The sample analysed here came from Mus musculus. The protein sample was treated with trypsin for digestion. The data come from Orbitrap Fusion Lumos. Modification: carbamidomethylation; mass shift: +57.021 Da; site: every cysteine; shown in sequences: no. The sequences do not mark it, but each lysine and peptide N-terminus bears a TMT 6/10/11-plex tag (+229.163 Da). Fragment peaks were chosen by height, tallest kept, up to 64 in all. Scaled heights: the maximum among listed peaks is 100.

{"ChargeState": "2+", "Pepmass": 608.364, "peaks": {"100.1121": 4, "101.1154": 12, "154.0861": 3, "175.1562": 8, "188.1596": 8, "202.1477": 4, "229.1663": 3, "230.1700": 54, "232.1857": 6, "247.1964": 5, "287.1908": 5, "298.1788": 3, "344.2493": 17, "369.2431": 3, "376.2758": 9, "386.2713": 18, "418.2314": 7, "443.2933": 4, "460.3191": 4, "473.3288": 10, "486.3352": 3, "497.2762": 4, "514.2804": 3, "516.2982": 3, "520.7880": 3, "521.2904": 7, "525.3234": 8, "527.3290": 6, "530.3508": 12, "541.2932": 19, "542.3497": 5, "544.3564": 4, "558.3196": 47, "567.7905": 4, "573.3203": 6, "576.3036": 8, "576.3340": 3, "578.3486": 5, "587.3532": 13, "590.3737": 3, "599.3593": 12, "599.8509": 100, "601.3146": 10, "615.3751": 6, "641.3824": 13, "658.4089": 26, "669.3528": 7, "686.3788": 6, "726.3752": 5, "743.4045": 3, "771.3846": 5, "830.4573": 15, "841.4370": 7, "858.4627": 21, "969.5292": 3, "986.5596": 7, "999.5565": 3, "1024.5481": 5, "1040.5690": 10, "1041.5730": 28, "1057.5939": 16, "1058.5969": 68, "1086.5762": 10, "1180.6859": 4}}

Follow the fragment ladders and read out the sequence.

The precursor has m/z 608.364 and charge 2+, which gives a neutral mass of 1214.713 Da.

From the C-terminus, the y series, with water plus one proton (19.018) as its origin:
y1 376.2758: +357.2580 = K(+229.16)
y2 473.3288: +97.0530 = P
y3 530.3508: +57.0220 = G
y4 658.4089: +128.0581 = Q
y6 830.4573: +172.0484 = a gap that fits D + G (order open)
Gap from the last y ion to MH+: 385.26 = R with the terminal +229.16

b fragments, read from the N-terminus, starting with one proton (1.007):
b1 386.2713: +385.2640 = R with the terminal +229.16
b2 443.2933: +57.0220 = G
b3 558.3196: +115.0263 = D
b4 686.3788: +128.0592 = Q
b5 743.4045: +57.0257 = G
Last b ion to MH+ minus water: 454.31 = a gap that fits K(+229.16) + P (order open)

The assignment is RGDQGPK, and calculation gives its mass as 1214.714 Da.

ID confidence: confident
Ion assignments: {"376.2758": "y1", "473.3288": "y2", "530.3508": "y3", "658.4089": "y4", "830.4573": "y6", "386.2713": "b1", "443.2933": "b2", "558.3196": "b3", "686.3788": "b4", "743.4045": "b5", "641.3824": "y4-NH3", "541.2932": "b3-NH3", "669.3528": "b4-NH3", "726.3752": "b5-NH3", "599.3593": "precursor-H2O(2+)", "599.8509": "precursor-NH3(2+)", "230.1700": "whole tag"}